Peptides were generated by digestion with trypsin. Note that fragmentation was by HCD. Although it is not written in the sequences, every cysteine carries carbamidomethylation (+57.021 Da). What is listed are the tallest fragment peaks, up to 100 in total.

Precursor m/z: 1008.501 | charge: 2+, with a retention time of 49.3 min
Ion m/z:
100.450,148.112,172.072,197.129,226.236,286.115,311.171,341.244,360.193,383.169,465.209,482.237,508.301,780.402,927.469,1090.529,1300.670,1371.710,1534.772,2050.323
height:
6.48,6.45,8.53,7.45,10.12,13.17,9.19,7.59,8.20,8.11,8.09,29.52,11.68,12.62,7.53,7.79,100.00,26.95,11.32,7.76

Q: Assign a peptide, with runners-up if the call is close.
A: [Carbamyl]-QNPVYAPLYFPEELHR
Posterior probability: 0.90

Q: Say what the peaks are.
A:
| m/z | ion |
|---|---|
| 780.402 | y6 |
| 927.469 | y7 |
| 1090.529 | y8 |
| 1300.670 | y10 |
| 1371.710 | y11 |
| 1534.772 | y12 |
| 172.072 | b1 |
| 286.115 | b2 |
| 383.169 | b3 |
| 482.237 | b4 |
| 465.209 | b4-NH3 |
| 197.129 | int(PV) |
| 311.171 | int(NPV) |
| 360.193 | int(PVY) |